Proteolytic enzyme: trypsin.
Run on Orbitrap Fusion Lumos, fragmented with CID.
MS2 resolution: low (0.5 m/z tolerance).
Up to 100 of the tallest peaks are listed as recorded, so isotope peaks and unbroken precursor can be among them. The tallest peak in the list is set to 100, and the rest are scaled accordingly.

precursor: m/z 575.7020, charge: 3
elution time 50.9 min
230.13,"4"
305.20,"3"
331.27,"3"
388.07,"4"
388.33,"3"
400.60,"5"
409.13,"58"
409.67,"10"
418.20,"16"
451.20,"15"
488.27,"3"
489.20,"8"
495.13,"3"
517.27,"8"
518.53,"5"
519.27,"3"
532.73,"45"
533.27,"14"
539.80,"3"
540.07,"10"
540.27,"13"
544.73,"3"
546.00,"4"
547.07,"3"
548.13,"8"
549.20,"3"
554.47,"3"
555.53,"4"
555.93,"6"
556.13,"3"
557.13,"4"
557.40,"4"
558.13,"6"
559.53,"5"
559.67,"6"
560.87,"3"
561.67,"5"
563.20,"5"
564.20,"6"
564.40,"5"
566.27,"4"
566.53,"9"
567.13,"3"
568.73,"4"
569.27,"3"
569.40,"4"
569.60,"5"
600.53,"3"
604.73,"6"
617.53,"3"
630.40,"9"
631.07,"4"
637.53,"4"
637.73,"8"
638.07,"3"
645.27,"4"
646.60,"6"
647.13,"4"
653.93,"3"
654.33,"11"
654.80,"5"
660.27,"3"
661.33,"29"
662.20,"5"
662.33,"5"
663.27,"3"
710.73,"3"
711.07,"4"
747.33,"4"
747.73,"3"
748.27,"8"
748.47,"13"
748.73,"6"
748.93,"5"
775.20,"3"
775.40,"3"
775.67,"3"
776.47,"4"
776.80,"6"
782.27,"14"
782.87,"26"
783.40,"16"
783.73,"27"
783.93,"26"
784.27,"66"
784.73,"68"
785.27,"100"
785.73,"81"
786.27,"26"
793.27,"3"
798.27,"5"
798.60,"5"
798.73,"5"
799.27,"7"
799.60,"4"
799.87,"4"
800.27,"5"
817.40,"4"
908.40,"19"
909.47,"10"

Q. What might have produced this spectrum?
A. [TMTpro]-LVLYDRPLK[TMTpro] [confident]

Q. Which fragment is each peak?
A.
mz,ion
409.13,y4^2
418.20,b1
451.20,y1
517.27,b2
532.73,b6^2
548.13,y6^2
630.40,b3
654.33,y8^2
661.33,y3
662.20,y3+i
817.40,y4
908.40,b5
909.47,b5+i